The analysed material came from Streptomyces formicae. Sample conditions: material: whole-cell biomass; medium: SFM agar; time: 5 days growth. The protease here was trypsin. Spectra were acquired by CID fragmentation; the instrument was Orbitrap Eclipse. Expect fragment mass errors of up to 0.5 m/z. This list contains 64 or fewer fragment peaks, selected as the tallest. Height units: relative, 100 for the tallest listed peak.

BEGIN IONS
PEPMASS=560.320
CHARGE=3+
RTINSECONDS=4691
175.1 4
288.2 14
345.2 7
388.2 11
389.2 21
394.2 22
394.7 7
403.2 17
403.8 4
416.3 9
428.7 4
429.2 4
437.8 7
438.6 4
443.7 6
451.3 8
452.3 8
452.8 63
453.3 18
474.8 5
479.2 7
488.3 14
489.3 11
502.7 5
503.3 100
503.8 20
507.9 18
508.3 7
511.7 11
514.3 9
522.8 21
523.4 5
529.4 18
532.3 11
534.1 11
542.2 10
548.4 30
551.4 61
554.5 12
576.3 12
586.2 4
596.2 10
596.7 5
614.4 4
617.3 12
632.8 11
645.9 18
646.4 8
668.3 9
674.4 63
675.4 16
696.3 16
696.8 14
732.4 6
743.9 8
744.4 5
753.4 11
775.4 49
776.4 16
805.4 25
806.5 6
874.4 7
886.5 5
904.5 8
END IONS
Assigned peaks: 175.1 (y1), 288.2 (y2), 389.2 (y3), 488.3 (y4), 617.3 (y5), 674.4 (y6), 775.4 (y7), 388.2 (y7++), 874.4 (y8), 437.8 (y8++), 805.4 (b5), 904.5 (b6), 452.8 (b6++), 503.3 (b7++), 596.2 (b9++), 645.9 (b10++), 696.3 (b11++), 753.4 (b12++), 428.7 (y8-H2O++), 507.9 (y10-H2O++), 886.5 (b6-H2O), 443.7 (b6-H2O++), 522.8 (b8-H2O++), 743.9 (b12-H2O++), 554.5 (prec-H2O+++), 675.4 (y6 13C), 776.4 (y7 13C), 806.5 (b5 13C)
Peptide: (tmtpro)-WVGSAVTGEVTLR
Match probability: 0.99
Alternatives: none in contention
PTMs: a TMTpro tag on the N-terminus | Molecular formula: C69[13C]7H124N18[15N]2O22 | Monoisotopic mass: 1677.9375 Da | Share of listed intensity explained: 58% | Backbone bonds with an ion: 8 of 12 | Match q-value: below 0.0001 | Species: Streptomyces formicae | Observed mass: 1677.938 Da